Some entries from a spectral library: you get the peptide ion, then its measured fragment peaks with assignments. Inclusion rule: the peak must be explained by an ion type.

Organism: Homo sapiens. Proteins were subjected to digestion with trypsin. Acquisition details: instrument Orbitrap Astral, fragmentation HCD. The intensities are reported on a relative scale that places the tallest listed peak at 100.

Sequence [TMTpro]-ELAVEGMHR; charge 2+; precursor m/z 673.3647
912.471 / 19 (y8)
903.512 / 12 (b6)
500.238 / 24 (y4)
483.214 / 11 (y4-NH3)
305.215 / 10 (cleaved tag)
295.149 / 11 (y2-NH3)
175.119 / 100 (y1)
158.092 / 30 (y1-NH3)
157.107 / 11 (y1-H2O)
112.087 / 14 (imm(R-NH3))
110.071 / 13 (imm(H))
Confidence: confident, 98%

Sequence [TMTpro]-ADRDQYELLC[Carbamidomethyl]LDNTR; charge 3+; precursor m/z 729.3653
1539.722 / 12 (y12)
1424.692 / 20 (y11)
1296.634 / 18 (y10)
1133.565 / 26 (y9)
1006.477 / 25 (b14++)
1004.516 / 24 (y8)
898.938 / 29 (b12++)
891.433 / 19 (y7)
873.441 / 17 (b5-NH3)
848.408 / 37 (y13++)
784.886 / 22 (b10++)
778.353 / 36 (y6)
762.404 / 12 (b4)
745.379 / 13 (b4-NH3)
704.869 / 37 (b9++)
648.328 / 54 (b8++)
618.320 / 17 (y5)
591.787 / 40 (b7++)
491.279 / 19 (b2)
390.208 / 100 (y3)
389.147 / 12 (int(C[Carbamidomethyl]LD))
381.705 / 20 (b4++)
373.183 / 24 (y3-NH3)
324.192 / 11 (b3++)
305.213 / 26 (cleaved tag)
276.165 / 15 (y2)
259.141 / 14 (y2-NH3)
175.118 / 49 (y1)
136.075 / 48 (imm(Y))
112.087 / 17 (imm(R-NH3))
Confidence: confident, 99%